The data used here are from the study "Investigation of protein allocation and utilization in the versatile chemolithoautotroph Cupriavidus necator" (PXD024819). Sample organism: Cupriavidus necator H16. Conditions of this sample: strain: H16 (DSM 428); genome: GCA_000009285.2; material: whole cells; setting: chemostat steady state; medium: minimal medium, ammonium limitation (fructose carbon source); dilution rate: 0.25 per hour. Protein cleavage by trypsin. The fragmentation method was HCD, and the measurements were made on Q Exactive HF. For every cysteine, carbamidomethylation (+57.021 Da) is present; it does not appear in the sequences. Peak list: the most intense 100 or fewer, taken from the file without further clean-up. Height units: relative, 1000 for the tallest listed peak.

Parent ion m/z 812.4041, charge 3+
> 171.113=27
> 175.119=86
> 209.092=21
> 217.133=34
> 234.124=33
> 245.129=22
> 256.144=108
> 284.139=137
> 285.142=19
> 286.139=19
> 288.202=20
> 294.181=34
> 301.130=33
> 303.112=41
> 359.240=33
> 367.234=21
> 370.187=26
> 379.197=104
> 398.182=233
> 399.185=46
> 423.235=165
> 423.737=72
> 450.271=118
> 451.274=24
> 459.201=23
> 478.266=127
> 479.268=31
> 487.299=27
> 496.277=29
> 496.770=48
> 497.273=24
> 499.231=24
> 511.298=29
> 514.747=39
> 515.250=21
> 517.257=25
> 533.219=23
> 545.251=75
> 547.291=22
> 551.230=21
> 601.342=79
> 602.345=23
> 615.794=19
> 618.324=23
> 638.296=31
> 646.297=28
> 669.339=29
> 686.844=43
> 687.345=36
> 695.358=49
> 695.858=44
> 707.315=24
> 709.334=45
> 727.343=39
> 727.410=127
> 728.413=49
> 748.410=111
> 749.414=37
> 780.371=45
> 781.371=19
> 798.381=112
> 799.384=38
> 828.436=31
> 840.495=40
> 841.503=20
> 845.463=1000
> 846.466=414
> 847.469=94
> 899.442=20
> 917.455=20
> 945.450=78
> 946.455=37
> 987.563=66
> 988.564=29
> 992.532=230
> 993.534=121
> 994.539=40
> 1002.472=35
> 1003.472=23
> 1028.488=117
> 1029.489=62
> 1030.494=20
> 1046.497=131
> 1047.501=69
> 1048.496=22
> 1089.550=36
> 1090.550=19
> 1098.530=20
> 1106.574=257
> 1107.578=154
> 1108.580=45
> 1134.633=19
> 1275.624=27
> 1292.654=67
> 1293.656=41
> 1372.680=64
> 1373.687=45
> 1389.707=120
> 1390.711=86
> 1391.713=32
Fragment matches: y1+ at 175.119, y2+ at 288.202, y3+ at 359.240, y4+ at 487.299, y5+ at 601.342, y6+ at 748.410, y7+ at 845.463, y7++ at 423.235, y8+ at 992.532, y8++ at 496.770, y9+ at 1106.574, y10+ at 1292.654, y11+ at 1389.707, y11++ at 695.358, b5+ at 496.277, b7+ at 727.343, b8+ at 798.381, b9+ at 945.450, b10+ at 1046.497, y7-NH3+ at 828.436, y9-NH3+ at 1089.550, y10-NH3+ at 1275.624, y11-NH3+ at 1372.680, y11-NH3++ at 686.844, b2-H2O+ at 209.092, b4-H2O+ at 379.197, b5-H2O+ at 478.266, b6-H2O+ at 638.296, b7-H2O+ at 709.334, b8-H2O+ at 780.371, b10-H2O+ at 1028.488, a9+ at 917.455, internal IG at 171.113, internal FP-CO at 217.133, internal FP at 245.129, internal PW-CO at 256.144, internal PW at 284.139, internal WN at 301.130, internal CAA at 303.112, internal PIGV at 367.234, internal PWN at 398.182, internal TPWN at 499.231, internal PWNF at 545.251, internal PW isotope at 285.142, internal PWN isotope at 399.185, y7++ isotope at 423.737, b5-H2O+ isotope at 479.268, y8++ isotope at 497.273, y5+ isotope at 602.345, y11-NH3++ isotope at 687.345, y11++ isotope at 695.858, y6+ isotope at 749.414, b8-H2O+ isotope at 781.371, b8+ isotope at 799.384, y7+ isotope at 846.466, y7+ 2nd isotope at 847.469, b9+ isotope at 946.455, y8+ isotope at 993.534, y8+ 2nd isotope at 994.539, b10-H2O+ isotope at 1029.489, b10-H2O+ 2nd isotope at 1030.494, b10+ isotope at 1047.501, b10+ 2nd isotope at 1048.496, y9-NH3+ isotope at 1090.550, y9+ isotope at 1107.578, y9+ 2nd isotope at 1108.580, y10+ isotope at 1293.656, y11-NH3+ isotope at 1373.687, y11+ isotope at 1390.711, y11+ 2nd isotope at 1391.713
Suggested sequence: EPIGVCAAFTPWNFPFNQAIR
ID confidence: firm, 99%
Modifications: only the fixed ones | Calculated monoisotopic mass: 2434.1892 Da | Precursor mass error: +0.5 ppm | Explained intensity: 85% | Organism: Cupriavidus necator | Residues the ladder does not order: E1-V5, C6-A7